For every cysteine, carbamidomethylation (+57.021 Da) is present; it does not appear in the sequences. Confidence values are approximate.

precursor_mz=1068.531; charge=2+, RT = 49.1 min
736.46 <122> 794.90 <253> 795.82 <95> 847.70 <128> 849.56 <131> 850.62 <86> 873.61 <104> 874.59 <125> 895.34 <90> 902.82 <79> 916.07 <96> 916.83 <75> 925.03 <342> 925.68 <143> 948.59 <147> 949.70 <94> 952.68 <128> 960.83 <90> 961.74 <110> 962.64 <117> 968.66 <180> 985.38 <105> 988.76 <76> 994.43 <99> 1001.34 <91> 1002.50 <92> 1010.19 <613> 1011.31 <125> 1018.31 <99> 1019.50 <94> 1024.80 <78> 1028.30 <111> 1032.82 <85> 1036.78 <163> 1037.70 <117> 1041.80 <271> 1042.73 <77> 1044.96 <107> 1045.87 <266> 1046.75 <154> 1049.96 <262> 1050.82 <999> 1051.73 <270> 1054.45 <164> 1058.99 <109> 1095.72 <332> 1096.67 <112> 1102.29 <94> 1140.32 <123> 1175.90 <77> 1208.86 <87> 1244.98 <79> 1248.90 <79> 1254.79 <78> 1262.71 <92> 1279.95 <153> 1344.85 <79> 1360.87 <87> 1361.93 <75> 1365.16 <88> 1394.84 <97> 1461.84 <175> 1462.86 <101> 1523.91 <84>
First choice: SLSPLDEDAIFTSLEKTNR
Conf.: confident
Modified residues: none; Formula: C92H150N24O34; Calculated monoisotopic mass: 2135.0746 Da; Matched intensity: 19%; Backbone bonds with an ion: 8 of 18; Taxon: Bacillus subtilis; Neutral mass: 2135.047 Da; Stretches of unproven order: S1-L2, S3-D6, S13-R19
Annotated peaks: 847.70 [y7], 948.59 [y8 +T], 1095.72 [y9 +F], 1208.86 [y10 +I], 1279.95 [y11 +A], 1394.84 [y12 +D], 1523.91 [y13 +E], 968.66 [y17++], 1041.80 [b10], 949.70 [y8 13C], 1042.73 [b10 13C], 1096.67 [y9 13C]

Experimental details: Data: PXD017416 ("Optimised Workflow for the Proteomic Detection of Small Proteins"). The origin of the sample is Bacillus subtilis subsp. subtilis str. 168. Sample conditions: strain: 168 trp+; material: cells (intracellular proteins); extract: Arg-C digest; method: LTQ Orbitrap Elite, CID. Peptides were fragmented with CID. MS2 resolution: low (0.5 m/z tolerance).